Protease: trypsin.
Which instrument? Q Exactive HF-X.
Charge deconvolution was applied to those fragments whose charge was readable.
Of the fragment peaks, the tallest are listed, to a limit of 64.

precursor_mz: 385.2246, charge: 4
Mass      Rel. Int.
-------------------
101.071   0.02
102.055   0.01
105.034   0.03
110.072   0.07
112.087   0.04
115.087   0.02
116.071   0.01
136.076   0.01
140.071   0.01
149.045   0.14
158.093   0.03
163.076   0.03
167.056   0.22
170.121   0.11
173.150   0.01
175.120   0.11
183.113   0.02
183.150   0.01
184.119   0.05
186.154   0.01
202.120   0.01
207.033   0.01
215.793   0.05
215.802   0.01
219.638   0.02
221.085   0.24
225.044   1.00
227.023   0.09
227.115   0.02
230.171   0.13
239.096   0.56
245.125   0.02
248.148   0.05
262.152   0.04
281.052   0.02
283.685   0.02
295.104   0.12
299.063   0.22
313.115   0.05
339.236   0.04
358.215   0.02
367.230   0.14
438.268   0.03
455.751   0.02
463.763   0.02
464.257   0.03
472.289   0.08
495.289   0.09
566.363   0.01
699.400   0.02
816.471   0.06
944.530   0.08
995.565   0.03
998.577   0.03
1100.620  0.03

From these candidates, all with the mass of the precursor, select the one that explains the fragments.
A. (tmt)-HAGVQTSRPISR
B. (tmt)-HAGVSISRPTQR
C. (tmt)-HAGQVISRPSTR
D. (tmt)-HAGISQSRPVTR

Answer: A, (tmt)-HAGVQTSRPISR.

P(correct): 99%
Fragment matches: 367.23 (b1) | 230.17 (cleaved tag) | 175.12 (y1) | 495.29 (b3) | 944.53 (y8) | 472.29 (y4) | 110.07 (Imm-H) | 816.47 (y7) | 184.12 (b1^2+) | 248.15 (b3^2+) | 112.09 (Imm-R-NH3) | 339.24 (a1) | 262.15 (y2) | 158.09 (y1-NH3) | 438.27 (b2) | 464.26 (y8-NH3^2+) | 1100.62 (y10) | 358.22 (y6^2+) | 455.75 (b7^2+) | 101.07 (Imm-Q) | 463.76 (y8-H2O^2+) | 245.13 (y2-NH3) | 219.64 (b2^2+)